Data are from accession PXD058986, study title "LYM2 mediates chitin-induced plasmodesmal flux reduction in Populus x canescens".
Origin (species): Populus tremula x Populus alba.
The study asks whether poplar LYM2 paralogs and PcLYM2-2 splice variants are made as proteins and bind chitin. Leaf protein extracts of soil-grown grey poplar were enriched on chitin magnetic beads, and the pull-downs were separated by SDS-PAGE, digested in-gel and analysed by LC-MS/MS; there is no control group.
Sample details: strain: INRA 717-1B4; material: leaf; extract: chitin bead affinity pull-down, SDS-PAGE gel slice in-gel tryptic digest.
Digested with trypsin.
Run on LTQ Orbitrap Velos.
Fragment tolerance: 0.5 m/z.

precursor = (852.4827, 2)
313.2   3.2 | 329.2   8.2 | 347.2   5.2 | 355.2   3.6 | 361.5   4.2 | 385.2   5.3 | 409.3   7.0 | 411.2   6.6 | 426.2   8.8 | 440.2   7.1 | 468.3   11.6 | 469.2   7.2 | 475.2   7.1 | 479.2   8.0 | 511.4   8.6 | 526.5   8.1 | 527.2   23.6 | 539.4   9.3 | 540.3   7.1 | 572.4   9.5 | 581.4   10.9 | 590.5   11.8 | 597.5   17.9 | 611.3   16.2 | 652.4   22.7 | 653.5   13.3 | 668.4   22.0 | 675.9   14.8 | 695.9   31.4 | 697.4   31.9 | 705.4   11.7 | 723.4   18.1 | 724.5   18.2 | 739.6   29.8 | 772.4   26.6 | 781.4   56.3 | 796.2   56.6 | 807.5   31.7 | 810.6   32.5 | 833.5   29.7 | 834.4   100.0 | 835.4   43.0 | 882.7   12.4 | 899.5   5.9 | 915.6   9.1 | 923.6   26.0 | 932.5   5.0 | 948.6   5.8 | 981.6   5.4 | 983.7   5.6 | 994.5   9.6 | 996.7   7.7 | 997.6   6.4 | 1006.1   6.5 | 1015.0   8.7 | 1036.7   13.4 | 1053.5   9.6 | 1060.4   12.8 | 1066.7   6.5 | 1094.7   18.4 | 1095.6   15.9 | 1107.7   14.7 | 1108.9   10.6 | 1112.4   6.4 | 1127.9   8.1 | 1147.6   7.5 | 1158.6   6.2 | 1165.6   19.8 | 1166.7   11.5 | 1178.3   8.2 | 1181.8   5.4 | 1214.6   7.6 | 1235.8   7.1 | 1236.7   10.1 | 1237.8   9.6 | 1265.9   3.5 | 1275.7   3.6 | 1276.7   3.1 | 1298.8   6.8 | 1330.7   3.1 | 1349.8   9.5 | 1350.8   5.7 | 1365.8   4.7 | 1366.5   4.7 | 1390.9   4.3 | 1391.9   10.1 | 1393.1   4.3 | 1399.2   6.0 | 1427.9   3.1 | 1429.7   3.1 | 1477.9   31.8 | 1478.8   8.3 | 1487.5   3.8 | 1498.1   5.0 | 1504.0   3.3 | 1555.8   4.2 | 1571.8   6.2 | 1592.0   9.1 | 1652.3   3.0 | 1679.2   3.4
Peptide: [Carbamidomethyl]-KSVGYLFAIQHGAKK
Est. probability: 15%
Other candidates: K[Carbamidomethyl]SVGYLFAIQHGAKK, 10%; ISKPLSNQILKFC[Carbamidomethyl]R, 5%
Peaks accounted for, taking the likeliest candidate:
668.4	y6
781.4	y7
1275.7	y11
705.4	b6
923.6	b8
1036.7	b9
1429.7	b13
329.2	y3-NH3
981.6	y9-H2O
355.2	b3-NH3
411.2	b4-H2O
834.4	b7-H2O
1147.6	b10-NH3
1330.7	a12
835.4	b7-H2O iso1
1276.7	y11 iso1